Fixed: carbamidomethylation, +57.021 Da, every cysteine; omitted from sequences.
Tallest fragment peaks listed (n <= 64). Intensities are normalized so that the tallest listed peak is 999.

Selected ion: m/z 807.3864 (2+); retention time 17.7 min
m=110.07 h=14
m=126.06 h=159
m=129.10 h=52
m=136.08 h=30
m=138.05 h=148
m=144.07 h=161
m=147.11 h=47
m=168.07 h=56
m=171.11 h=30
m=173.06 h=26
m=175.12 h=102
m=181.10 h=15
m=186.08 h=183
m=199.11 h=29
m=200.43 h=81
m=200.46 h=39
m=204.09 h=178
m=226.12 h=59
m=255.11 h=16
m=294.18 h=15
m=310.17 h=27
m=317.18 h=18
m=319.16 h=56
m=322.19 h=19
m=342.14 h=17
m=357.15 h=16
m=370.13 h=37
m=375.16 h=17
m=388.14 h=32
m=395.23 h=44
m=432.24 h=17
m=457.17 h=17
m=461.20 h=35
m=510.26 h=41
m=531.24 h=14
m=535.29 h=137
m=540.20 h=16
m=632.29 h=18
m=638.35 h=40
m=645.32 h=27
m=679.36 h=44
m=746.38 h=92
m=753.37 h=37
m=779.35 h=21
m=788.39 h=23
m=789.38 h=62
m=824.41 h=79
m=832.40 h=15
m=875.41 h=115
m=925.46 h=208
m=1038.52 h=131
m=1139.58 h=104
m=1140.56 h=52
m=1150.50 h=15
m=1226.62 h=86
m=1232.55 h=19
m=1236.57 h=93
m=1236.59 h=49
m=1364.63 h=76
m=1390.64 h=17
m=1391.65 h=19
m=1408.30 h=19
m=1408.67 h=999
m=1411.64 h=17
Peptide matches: {"DGGGTSTITADKDTFK": 0.99}
Modified residues: none; Formula: C67H108N18O28; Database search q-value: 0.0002; Species: Apis mellifera
Fragment ions: 925.46 -> y8 | 1139.58 -> y10 | 1226.62 -> y11 | 824.41 -> y7 | 129.10 -> y1-H2O | 147.11 -> y1 | 395.23 -> y3 | 510.26 -> y4 | 638.35 -> y5 | 370.13 -> b5-H2O | 753.37 -> y6 | 388.14 -> b5 | 173.06 -> b2 | 457.17 -> b6-H2O | 294.18 -> y2

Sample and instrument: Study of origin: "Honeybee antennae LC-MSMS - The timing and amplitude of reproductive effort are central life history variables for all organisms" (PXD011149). The sample comes from Apis mellifera. Digestion of the proteins employed trypsin. The spectra were recorded on Q Exactive.